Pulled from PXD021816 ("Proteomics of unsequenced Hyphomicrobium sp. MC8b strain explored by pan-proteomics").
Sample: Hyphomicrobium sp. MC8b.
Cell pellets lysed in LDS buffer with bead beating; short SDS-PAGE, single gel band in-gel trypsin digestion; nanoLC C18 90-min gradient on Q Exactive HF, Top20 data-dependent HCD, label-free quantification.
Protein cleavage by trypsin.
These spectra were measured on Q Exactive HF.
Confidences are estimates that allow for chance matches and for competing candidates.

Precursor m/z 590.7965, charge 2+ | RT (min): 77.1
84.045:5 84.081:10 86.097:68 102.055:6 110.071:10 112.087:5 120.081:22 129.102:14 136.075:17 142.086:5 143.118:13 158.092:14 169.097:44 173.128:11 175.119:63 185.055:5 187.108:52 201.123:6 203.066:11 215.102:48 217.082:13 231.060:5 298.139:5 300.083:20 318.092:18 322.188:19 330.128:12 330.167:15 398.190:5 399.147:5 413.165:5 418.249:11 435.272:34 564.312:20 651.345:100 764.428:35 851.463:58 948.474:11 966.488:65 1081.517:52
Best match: VDDSLSELFR
Certainty: 0.99
Mods: none
Monoisotopic mass: 1179.5772 Da
Share of listed intensity explained: 86%
Measured neutral mass: 1179.578 Da
Assignments: E-18 immonium at 84.045, L/I immonium at 86.097, E immonium at 102.055, R-17 immonium at 112.087, F immonium at 120.081, y1-17 at 158.092, internal SL-28 at 173.128, y1 at 175.119, internal DS-18 at 185.055, a2 at 187.108, internal SL at 201.123, internal DS at 203.066, b2 at 215.102, internal SE at 217.082, internal DD at 231.060, internal DDS-18 at 300.083, internal DDS at 318.092, y2 at 322.188, b3 at 330.128, internal LSE at 330.167, b4-18 at 399.147, y3-17 at 418.249, y3 at 435.272, y4 at 564.312, y5 at 651.345, y6 at 764.428, y7 at 851.463, y8-18 at 948.474, y8 at 966.488, y9 at 1081.517